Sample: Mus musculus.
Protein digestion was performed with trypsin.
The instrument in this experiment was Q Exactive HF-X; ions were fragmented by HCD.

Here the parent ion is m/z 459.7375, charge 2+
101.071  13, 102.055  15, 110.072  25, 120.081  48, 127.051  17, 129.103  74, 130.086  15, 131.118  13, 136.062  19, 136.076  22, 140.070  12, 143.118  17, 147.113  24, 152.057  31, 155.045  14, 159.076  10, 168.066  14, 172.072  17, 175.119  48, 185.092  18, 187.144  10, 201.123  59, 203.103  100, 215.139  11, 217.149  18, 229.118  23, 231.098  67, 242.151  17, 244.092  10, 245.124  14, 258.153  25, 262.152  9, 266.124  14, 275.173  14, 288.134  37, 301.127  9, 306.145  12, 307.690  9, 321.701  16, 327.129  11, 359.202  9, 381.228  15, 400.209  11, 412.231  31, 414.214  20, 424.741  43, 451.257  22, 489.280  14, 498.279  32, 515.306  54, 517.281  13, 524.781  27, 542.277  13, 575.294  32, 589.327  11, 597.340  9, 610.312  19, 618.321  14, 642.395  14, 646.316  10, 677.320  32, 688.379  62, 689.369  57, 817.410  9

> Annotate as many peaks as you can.
147.113 y1 +K, 275.173 y2 +Q, 412.231 y3 +H, 575.294 y4 +Y, 688.379 y5 +L, 231.098 b2 +TE, 129.103 y1-H2O, 130.086 y1-NH3, 400.209 y6-H2O++, 203.103 a2, 414.214 internal LYH, 542.277 internal LYHQ, 101.071 Imm-Q, 102.055 Imm-E, 110.072 Imm-H, 136.076 Imm-Y

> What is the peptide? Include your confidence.
1. TELYHQK: 99%

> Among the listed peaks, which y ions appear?
y1, y2, y3, y4 and y5.

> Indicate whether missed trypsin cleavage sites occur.
It has none.

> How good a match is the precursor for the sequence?
Against the calculated m/z of 459.7376, the error is -0.3 ppm.

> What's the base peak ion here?
The signal at m/z 203.103 is annotated a2: the first 2 residues (TE), charge 1+, minus CO.